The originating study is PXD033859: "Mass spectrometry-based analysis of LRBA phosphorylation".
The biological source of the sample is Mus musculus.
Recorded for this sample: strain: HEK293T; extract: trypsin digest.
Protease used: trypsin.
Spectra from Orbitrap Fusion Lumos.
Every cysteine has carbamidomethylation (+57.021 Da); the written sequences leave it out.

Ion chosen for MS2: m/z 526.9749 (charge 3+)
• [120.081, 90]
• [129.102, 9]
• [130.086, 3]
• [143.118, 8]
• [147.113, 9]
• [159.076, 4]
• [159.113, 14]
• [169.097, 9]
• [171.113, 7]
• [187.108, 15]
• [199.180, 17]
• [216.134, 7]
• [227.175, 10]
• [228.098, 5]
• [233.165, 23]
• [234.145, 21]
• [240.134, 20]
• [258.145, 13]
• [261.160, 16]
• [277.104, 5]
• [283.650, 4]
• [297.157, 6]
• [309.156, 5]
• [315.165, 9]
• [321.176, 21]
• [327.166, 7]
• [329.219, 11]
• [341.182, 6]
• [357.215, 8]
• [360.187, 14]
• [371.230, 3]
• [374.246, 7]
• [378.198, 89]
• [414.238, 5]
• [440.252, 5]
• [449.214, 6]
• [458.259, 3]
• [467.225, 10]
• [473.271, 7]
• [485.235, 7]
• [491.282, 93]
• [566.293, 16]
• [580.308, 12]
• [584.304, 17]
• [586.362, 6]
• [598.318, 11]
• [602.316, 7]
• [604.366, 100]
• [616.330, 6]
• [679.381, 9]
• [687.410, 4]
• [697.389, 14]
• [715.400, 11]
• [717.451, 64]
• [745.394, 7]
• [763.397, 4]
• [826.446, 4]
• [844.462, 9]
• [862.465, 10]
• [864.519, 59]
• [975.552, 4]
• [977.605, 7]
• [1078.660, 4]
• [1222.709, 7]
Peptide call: VSAVGSTLFLLLGSSK
Probability correct: 99%
Mods: none | Elemental formula: C72H123N17O22 | Precursor mass error: +0.0 ppm | Backbone bonds with an ion: 14 of 15 | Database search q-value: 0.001 | Protein match: Isoform 2 of Lipopolysaccharide-responsive and beige-like anchor protein (Lrba, Q9ESE1-2) | Species: Mus musculus | Measured neutral mass: 1577.903 Da | Stretches of unproven order: V1-S2
Matched peaks: 120.081 imm F; 129.102 y1-H2O; 130.086 y1-NH3; 143.118 internal AV-CO; 147.113 y1; 159.076 internal SA; 159.113 a2; 169.097 b2-H2O; 171.113 internal AV; 187.108 b2; 199.180 internal LL-CO; 216.134 y2-H2O; 227.175 internal LL; 233.165 internal LF-CO; 234.145 y2; 240.134 b3-H2O; 258.145 b3; 261.160 internal LF; 315.165 internal SAVG; 321.176 y3; 329.219 a4; 357.215 b4; 360.187 y4-H2O; 371.230 internal LLGS; 374.246 internal LFL; 378.198 y4; 414.238 b5; 473.271 y5-H2O; 491.282 y5; 584.304 b7-H2O; 586.362 y6-H2O; 602.316 b7; 604.366 y6; 697.389 b8-H2O; 715.400 b8; 717.451 y7; 844.462 b9-H2O; 862.465 b9; 864.519 y8; 975.552 b10; 977.605 y9; 1078.660 y10; 1222.709 y12